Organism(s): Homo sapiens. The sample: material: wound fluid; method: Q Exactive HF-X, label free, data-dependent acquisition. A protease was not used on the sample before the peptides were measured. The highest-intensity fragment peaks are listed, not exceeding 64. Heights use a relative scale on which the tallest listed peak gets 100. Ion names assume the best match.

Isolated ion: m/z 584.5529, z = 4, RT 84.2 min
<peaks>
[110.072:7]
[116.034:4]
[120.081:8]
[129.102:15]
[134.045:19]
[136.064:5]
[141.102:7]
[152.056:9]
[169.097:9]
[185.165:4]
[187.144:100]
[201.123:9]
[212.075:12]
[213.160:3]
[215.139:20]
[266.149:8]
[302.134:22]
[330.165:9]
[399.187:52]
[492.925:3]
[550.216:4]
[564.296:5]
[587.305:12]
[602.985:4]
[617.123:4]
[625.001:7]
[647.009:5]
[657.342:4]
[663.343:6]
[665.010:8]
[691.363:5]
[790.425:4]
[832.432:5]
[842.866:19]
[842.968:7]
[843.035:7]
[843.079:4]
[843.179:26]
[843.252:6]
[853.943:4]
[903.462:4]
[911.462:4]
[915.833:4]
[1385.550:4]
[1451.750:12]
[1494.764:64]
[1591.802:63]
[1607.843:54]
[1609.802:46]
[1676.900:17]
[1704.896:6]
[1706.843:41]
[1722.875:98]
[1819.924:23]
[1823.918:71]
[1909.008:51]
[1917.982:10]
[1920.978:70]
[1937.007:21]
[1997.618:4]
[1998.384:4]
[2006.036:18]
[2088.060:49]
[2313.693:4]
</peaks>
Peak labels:
- y1 +D, 134.045
- y3 +PA, 302.134
- y4 +P, 399.187
- y18, 2006.036
- b2 +TL, 215.139
- b3 +D, 330.165
- b13, 1451.750
- b14^2+ +K, 790.425
- b16 +ED, 1823.918
- b17 +I, 1937.007
- y1-H2O, 116.034
- b16-H2O^2+, 903.462
- a2, 187.144
- a17, 1909.008
- internal-PPA, 266.149
ID: TLDPERLGREGVQKEDIPPAD
Probability correct: 90%
Alternative assignments: n/a
Modifications: none; Error: +0.4 ppm; Source protein: Complement C3 (C3, P01024); Location: 946-966; Taxon: Homo sapiens; Observed mass: 2334.182 Da; Order not shown by the fragments: T1-L2, P4-Q13, E15-D16, P19-A20